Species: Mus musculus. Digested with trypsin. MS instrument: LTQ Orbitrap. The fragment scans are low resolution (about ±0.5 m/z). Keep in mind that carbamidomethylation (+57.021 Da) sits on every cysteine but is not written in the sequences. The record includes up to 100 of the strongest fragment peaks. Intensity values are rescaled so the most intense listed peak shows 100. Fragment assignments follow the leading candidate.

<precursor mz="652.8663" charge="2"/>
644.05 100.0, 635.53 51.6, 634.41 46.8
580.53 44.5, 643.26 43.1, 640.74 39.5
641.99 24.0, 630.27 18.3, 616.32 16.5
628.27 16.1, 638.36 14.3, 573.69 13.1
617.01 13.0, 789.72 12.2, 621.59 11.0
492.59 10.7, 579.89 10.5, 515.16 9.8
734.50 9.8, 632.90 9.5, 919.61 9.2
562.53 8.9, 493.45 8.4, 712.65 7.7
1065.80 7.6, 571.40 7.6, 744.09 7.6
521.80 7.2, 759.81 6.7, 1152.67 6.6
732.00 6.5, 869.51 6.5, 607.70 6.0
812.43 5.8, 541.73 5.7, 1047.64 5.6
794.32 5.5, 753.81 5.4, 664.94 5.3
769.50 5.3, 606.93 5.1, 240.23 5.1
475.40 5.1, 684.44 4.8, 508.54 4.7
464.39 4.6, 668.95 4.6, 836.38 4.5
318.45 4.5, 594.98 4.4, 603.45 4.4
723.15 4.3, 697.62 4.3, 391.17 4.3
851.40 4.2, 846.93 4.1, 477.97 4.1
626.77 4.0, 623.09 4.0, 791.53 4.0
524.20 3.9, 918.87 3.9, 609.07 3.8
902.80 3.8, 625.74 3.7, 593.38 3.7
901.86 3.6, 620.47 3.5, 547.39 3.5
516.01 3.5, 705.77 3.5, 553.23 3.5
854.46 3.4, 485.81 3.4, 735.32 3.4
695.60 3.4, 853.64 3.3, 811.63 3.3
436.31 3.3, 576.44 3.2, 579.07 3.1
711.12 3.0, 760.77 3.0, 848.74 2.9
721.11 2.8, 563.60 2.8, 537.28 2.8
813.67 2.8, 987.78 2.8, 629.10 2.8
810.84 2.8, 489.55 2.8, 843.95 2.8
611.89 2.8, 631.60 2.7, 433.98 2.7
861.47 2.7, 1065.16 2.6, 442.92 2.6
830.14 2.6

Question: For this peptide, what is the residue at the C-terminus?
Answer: K, lysine.

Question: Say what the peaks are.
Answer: 436.31 [y(4)], 621.59 [y(6) +QG], 734.50 [y(7) +L], 919.61 [y(9) +GQ], 571.40 [b(6)], 684.44 [b(7) +L], 812.43 [b(8) +Q], 869.51 [b(9) +G], 1065.80 [b(11) +PV], 1152.67 [b(12) +S], 475.40 [y(5)-H2O], 603.45 [y(6)-H2O], 644.05 [parent-H2O++], 735.32 [y(7) M+1]

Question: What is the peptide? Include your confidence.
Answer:
#1 GTVQGQLQGPVSK(+6), 99%

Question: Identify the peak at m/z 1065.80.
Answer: That's b(11) at m/z 1065.80, in other words the first 11 residues (GTVQGQLQGPV), charge 1+.